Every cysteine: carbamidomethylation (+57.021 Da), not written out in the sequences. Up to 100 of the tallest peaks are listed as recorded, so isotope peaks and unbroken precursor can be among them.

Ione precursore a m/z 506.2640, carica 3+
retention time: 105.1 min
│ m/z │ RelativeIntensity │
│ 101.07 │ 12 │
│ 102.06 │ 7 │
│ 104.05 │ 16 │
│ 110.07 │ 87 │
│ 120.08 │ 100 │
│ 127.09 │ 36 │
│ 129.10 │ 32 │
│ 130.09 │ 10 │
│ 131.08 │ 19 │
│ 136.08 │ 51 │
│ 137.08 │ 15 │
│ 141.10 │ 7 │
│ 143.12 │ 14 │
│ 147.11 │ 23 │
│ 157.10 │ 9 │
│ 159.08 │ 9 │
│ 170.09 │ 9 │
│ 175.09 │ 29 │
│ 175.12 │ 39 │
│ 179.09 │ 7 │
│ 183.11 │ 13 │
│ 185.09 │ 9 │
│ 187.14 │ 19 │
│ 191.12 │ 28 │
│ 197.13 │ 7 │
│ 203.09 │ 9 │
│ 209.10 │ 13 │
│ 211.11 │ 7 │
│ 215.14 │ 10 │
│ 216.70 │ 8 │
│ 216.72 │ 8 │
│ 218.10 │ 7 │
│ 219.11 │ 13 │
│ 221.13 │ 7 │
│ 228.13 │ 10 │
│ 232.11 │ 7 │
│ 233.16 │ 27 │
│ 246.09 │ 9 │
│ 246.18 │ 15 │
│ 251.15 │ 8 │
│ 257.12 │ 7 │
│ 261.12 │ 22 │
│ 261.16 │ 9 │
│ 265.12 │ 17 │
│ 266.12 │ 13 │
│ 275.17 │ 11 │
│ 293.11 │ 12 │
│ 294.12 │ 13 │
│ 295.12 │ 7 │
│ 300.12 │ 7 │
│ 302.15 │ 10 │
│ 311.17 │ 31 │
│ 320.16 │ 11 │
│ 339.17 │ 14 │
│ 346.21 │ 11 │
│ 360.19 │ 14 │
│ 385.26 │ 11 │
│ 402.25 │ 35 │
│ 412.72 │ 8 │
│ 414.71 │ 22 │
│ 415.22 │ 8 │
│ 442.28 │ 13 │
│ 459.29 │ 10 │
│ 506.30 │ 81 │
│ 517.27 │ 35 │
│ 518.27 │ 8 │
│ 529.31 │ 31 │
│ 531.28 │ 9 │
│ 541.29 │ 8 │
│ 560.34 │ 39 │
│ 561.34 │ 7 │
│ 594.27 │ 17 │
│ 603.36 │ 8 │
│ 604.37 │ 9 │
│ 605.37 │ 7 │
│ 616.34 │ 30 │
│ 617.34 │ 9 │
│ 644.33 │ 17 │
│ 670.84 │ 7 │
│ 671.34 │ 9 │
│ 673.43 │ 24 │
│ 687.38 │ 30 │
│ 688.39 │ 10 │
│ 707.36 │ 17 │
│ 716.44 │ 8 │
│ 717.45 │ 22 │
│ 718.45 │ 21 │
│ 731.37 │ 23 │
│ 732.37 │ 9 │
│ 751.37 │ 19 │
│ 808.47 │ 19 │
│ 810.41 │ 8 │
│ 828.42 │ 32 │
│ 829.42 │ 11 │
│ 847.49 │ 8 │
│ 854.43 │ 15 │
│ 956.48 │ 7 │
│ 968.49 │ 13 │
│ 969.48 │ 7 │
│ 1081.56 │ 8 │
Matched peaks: y1 175.12, y3 385.26, y4 442.28, y5 529.31, y6 644.33, y7 731.37, y8 828.42, y8^2+ 414.71, y10 956.48, b2 219.11, b3 320.16, y8-H2O 810.41, b3-H2O 302.15, b7-H2O 671.34, a2 191.12, internal-QGA 257.12, internal-PSD 300.12, imm(Q) 101.07, imm(F) 120.08, y7 iso1 732.37, y8 iso1 829.42
Possible peptides:
  AFTIQGAPSDSGPLR [99%]
PTMs: none | Explained intensity: 25% | Backbone bonds with an ion: 10 of 14 | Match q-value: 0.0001 | Source protein: Amphiphysin (AMPH, P49418) | Organism: Homo sapiens | Residues whose order the peaks leave open: A1-F2, I4-Q5, G6-A7, P13-L14

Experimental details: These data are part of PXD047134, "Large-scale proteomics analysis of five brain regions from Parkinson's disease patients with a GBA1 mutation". The sample was obtained from Homo sapiens. Sample details: material: brain tissue; clinical group: idiopathic Parkinson's disease. The digest was prepared with trypsin. Mass spectrometer Q Exactive HF, fragmentation HCD.